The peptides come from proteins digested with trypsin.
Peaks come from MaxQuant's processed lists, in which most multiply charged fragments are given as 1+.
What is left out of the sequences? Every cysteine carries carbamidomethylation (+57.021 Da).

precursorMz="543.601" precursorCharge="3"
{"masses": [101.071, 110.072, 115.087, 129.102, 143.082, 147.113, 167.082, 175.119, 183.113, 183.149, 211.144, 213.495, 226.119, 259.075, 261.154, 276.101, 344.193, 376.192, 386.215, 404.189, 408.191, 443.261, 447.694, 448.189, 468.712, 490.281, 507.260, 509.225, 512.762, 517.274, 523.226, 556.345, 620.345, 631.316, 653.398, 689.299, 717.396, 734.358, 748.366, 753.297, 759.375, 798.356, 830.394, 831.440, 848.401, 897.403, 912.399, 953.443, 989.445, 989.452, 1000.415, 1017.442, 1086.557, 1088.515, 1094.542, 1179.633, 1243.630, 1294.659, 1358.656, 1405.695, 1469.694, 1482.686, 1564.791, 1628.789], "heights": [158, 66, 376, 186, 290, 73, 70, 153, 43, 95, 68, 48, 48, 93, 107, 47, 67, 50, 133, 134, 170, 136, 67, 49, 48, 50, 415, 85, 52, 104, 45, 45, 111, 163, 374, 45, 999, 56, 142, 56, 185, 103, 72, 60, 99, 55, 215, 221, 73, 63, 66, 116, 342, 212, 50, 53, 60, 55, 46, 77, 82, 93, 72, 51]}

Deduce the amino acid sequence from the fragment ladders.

The neutral mass of the precursor (m/z 543.601, 3+) is 1627.781 Da.

The y ions, taken from the C-terminus, build up from water plus a proton (19.018):
y1 147.113: +128.095 = K
y2 261.154: +114.041 = N
y3 408.191: +147.037 = M(+15.99)
y4 507.260: +99.069 = V
y5 620.345: +113.085 = L/I
y6 717.396: +97.051 = P
y7 831.440: +114.044 = N
y(n) 1243.630: +412.190 = a gap that this step does not resolve
y(n) 1358.656: +115.026 = D
Delta (MH+ - last y): 270.13 = maybe N + R; order not shown

For the b series, read from the N-terminus and start from a proton (1.007):
b2 143.082: +142.075 = possibly A + A
b(n) 523.226: +380.144 = a gap that this step does not resolve
b(n) 798.356: +275.130 = maybe F + Q, or K + M(+15.99); order not shown
b(n) 912.399: +114.043 = N
b(n) 1482.686: +570.287 = a gap that this step does not resolve
Last b ion to whole peptide (MH+, less water): 128.09 = K

The complement of y 1358.656 lies 128.06 from b 143.082: Q
The complement of y 1243.630 lies 137.06 from b 523.226: H

These singly charged ions give only part of the sequence: {142.075}QDH{275.130}NPLVM(ox)NK. Each L may be isoleucine.

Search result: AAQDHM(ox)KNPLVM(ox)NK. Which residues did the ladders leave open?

AA accounts for the 142.075 gap (calc. 142.074).
M(ox)K accounts for the 275.130 gap (calc. 275.130).
The peptide's calculated mass is 1627.781 Da.

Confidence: confident
Fragment matches: y6 at 717.396; y4 at 507.260; a2 at 115.087; y6-CH4SO at 653.398; b2 at 143.082; b8 at 912.399; y1-H2O at 129.102; y3 at 408.191; imm(Q) at 101.071; y4-CH4SO at 443.261; y5 at 620.345; y2 at 261.154; b7 at 798.356; b8-CH4SO at 848.401; int PL-CO at 183.149; b13 at 1482.686; y12-NH3 at 1469.694; y1 at 147.113; int PL at 211.144; b8-H2O^2+ at 447.694; y3-CH4SO at 344.193; imm(H) at 110.072; y10 at 1243.630; y7 at 831.440; b7-CH4SO at 734.358; y11-CH4SO at 1294.659; y10-CH4SO at 1179.633; precursor at 1628.789; b8-NH3^2+ at 448.189; y11 at 1358.656; y5-CH4SO at 556.345; b5 at 523.226